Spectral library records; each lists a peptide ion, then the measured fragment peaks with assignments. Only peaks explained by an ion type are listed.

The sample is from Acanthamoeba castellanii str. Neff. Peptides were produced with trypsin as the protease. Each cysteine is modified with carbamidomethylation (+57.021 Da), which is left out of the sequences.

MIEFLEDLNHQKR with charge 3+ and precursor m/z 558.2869
• 101.072 ... 0.087 imm Q
• 102.055 ... 0.104 imm E
• 104.053 ... 0.226 imm M
• 110.072 ... 0.082 imm H
• 120.081 ... 0.138 imm F
• 175.119 ... 0.248 y1
• 215.139 ... 0.070 int. IE-CO
• 217.137 ... 1.000 a2
• 243.134 ... 0.145 int. IE
• 245.132 ... 0.193 b2
• 249.123 ... 0.131 int. EF-CO
• 259.109 ... 0.045 int. EF-H2O
• 277.119 ... 0.120 int. EF
• 303.214 ... 0.054 y2
• 358.160 ... 0.048 int. LED
• 374.173 ... 0.039 b3
• 390.203 ... 0.070 int. IEF
• 431.273 ... 0.092 y3
• 511.265 ... 0.066 y8-H2O(2+)
• 568.335 ... 0.110 y4
• 682.374 ... 0.179 y5
• 795.460 ... 0.265 y6
• 910.486 ... 0.422 y7
• 1022.505 ... 0.049 y8-NH3
• 1039.528 ... 0.637 y8
• 1152.610 ... 0.527 y9
• 1282.658 ... 0.095 y10-NH3
• 1299.681 ... 0.574 y10
• 1410.708 ... 0.438 y11-H2O
• 1428.724 ... 0.797 y11
• 1541.814 ... 0.242 y12
Certainty: near certain

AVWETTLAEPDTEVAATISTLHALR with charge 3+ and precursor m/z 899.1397
• 143.118 ... 0.059 a2
• 159.092 ... 0.332 imm W
• 171.113 ... 0.049 b2
• 175.120 ... 0.063 y1
• 201.088 ... 0.033 int. AE
• 213.088 ... 0.049 int. PD
• 215.140 ... 0.028 int. TL
• 288.135 ... 0.031 int. WE-CO
• 288.204 ... 0.027 y2
• 314.136 ... 0.076 int. PDT
• 316.130 ... 0.141 int. WE
• 357.192 ... 0.082 b3
• 359.241 ... 0.070 y3
• 399.170 ... 0.047 int. WET-H2O
• 417.179 ... 0.059 int. WET
• 443.178 ... 0.117 int. EPDT
• 486.236 ... 0.095 b4
• 496.300 ... 0.092 y4
• 542.247 ... 0.114 int. PDTEV
• 569.267 ... 0.035 b5-H2O
• 587.289 ... 0.041 b5
• 613.289 ... 0.061 int. PDTEVA
• 670.321 ... 0.063 b6-H2O
• 688.327 ... 0.027 b6
• 710.438 ... 0.060 y6
• 783.408 ... 0.072 b7-H2O
• 797.466 ... 0.353 y7
• 854.440 ... 0.033 b8-H2O
• 910.550 ... 0.201 y8
• 912.469 ... 0.073 y17(2+)
• 1011.599 ... 0.375 y9
• 1082.637 ... 0.399 y10
• 1135.654 ... 0.029 y11-H2O
• 1153.671 ... 0.657 y11
• 1252.744 ... 0.230 y12
• 1381.784 ... 0.047 y13
• 1676.904 ... 0.121 y16-H2O
• 1694.920 ... 1.000 y16
• 1805.938 ... 0.179 y17-H2O
• 1894.993 ... 0.231 y18
• 2008.074 ... 0.104 y19
• 2109.106 ... 0.086 y20
Certainty: near certain

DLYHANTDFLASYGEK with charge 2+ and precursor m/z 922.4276
• 110.072 ... 0.479 imm H
• 120.081 ... 0.044 imm F
• 129.102 ... 0.105 y1-H2O
• 130.086 ... 0.059 y1-NH3
• 136.076 ... 0.322 imm Y
• 147.113 ... 0.122 y1
• 201.123 ... 0.123 a2
• 209.104 ... 0.093 int. HA
• 229.118 ... 0.078 b2
• 273.136 ... 0.053 int. YH-CO
• 301.130 ... 0.112 int. YH
• 333.177 ... 0.224 y3
• 372.167 ... 0.048 int. YHA
• 496.241 ... 0.194 y4
• 501.246 ... 0.175 a4
• 529.241 ... 0.280 b4
• 572.282 ... 0.071 a5
• 583.273 ... 0.306 y5
• 600.278 ... 0.242 b5
• 636.293 ... 0.137 y6-H2O
• 654.310 ... 0.224 y6
• 714.323 ... 0.110 b6
• 767.395 ... 0.084 y7
• 799.362 ... 0.040 y14-H2O(2+)
• 913.916 ... 0.059 prec-NH3(2+)
• 930.394 ... 0.157 b8
• 1029.493 ... 0.072 y9
• 1077.464 ... 0.177 b9
• 1130.536 ... 0.167 y10
• 1190.543 ... 0.107 b10
• 1227.559 ... 0.055 y11-NH3
• 1244.580 ... 0.554 y11
• 1261.587 ... 0.091 b11
• 1315.617 ... 0.792 y12
• 1330.606 ... 0.053 b12-H2O
• 1348.612 ... 0.043 b12
• 1434.654 ... 0.184 y13-H2O
• 1452.683 ... 1.000 y13
• 1615.742 ... 0.211 y14
• 1728.834 ... 0.089 y15
Certainty: near certain

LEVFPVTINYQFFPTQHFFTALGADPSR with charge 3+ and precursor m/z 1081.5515
• 120.081 ... 0.102 imm F
• 169.134 ... 0.124 int. PV-CO
• 175.119 ... 0.031 y1
• 197.128 ... 0.090 int. PV
• 215.139 ... 0.246 a2
• 219.149 ... 0.044 int. VF-CO
• 243.134 ... 1.000 b2
• 247.143 ... 0.075 int. VF
• 280.164 ... 0.045 int. PVT-H2O
• 298.177 ... 0.124 int. PVT
• 342.202 ... 0.702 b3
• 359.203 ... 0.757 y3
• 602.286 ... 0.128 y6
• 688.365 ... 0.038 int. PVTINY
• 786.411 ... 0.037 y8
• 887.453 ... 0.060 y9
• 896.431 ... 0.151 y16(2+)
• 969.978 ... 0.032 y17(2+)
• 1034.003 ... 0.059 y18(2+)
• 1034.521 ... 0.173 y10
• 1115.528 ... 0.047 y19(2+)
• 1172.555 ... 0.169 y20(2+)
• 1181.582 ... 0.083 y11
• 1279.611 ... 0.152 y22(2+)
• 1318.635 ... 0.124 y12
• 1644.805 ... 0.796 y15
• 2754.379 ... 0.998 y24
• 3000.552 ... 0.106 y26
Certainty: near certain

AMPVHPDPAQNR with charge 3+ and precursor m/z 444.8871
• 104.052 ... 0.037 imm M
• 110.070 ... 0.521 imm H
• 175.090 ... 0.360 a2
• 175.119 ... 0.141 y1
• 203.085 ... 0.075 b2
• 334.187 ... 0.218 int. PVH
• 350.145 ... 0.032 int. HPD
• 417.221 ... 0.063 y3
• 488.261 ... 0.031 y4
• 546.266 ... 0.222 int. PVHPD
• 568.290 ... 0.032 y5-NH3
• 585.311 ... 1.000 y5
• 700.342 ... 0.054 y6
• 797.390 ... 0.675 y7
• 916.438 ... 0.121 b9
• 934.461 ... 0.349 y8
• 1130.566 ... 0.228 y10
Certainty: near certain

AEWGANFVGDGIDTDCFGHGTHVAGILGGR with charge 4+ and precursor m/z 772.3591
• 102.056 ... 0.063 imm E
• 110.072 ... 0.086 imm H
• 120.081 ... 0.205 imm F
• 159.092 ... 0.407 imm W
• 173.092 ... 0.102 a2
• 175.119 ... 0.124 y1
• 201.087 ... 0.088 b2
• 242.150 ... 0.091 int. AGI
• 390.177 ... 0.054 int. GANF
• 572.353 ... 0.093 y6
• 643.392 ... 0.145 y7
• 689.872 ... 0.059 y14(2+)
• 742.454 ... 0.062 y8
• 935.435 ... 0.039 y18(2+)
• 1037.581 ... 0.075 y11
• 1231.659 ... 0.103 y13
• 1538.768 ... 0.099 y15
• 1754.822 ... 0.290 y17
• 1869.861 ... 0.847 y18
• 2039.964 ... 0.294 y20
• 2154.999 ... 0.126 y21
• 2212.028 ... 1.000 y22
• 2311.080 ... 0.404 y23
Certainty: near certain